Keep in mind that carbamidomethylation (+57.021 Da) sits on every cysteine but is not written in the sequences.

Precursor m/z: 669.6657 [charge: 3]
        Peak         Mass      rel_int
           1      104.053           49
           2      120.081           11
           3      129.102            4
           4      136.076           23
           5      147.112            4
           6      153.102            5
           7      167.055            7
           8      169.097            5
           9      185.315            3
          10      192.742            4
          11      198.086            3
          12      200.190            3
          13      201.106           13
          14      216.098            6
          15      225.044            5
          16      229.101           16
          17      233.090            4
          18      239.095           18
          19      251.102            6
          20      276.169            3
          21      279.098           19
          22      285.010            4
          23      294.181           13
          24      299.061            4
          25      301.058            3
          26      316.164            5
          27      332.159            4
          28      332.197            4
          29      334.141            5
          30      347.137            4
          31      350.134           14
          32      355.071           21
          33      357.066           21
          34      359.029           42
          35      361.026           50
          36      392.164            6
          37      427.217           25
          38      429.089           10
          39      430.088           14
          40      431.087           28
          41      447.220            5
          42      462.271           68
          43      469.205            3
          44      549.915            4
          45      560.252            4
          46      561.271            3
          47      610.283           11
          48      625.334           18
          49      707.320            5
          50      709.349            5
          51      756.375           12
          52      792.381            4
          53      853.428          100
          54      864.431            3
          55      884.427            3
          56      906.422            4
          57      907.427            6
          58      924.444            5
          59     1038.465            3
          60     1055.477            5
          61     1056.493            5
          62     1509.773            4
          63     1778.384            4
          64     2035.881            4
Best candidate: YDAFLVTNMVPMYPAFK
Probability correct: 0.99
Mods: none | Elemental formula: C96H139N19O24S2 | Theoretical neutral mass: 2005.9682 Da | Intensity explained: 63% | Bonds covered: 12 of 16 | Source protein: Autotaxin (Enpp2, Q9R1E6) | Species: Mus musculus | Residues whose order the peaks leave open: Y1-D2, F4-L5, T7-N8, P14-A15
Fragment ions:
y7	853.428
y4	462.271
imm(M)	104.053
y7^2	427.217
imm(Y)	136.076
b2	279.098
y5	625.334
int. PM	229.101
b3	350.134
int. PM-CO	201.106
y2	294.181
y6	756.375
b5	610.283
imm(F)	120.081
b8-NH3	907.427
int. PMY	392.164
a2	251.102
int. TN	216.098
b9	1055.477
b6	709.349
int. PMYPAF	707.320
int. DAFL	447.220
b8	924.444
int. PAF	316.164
int. DAF	334.141
int. PA	169.097
int. AFL	332.197
y1-H2O	129.102
int. TNM	347.137
int. PMYPA	560.252
y1	147.112
int. YPA	332.159
int. TN-H2O	198.086
y2-H2O	276.169
b9-NH3	1038.465

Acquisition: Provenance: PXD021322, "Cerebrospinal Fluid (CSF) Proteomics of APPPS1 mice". Organism: Mus musculus. Sample details: material: cerebrospinal fluid; time: adult. Digestion of the proteins employed trypsin. Peptides were fragmented with HCD and the spectra were recorded on Q Exactive.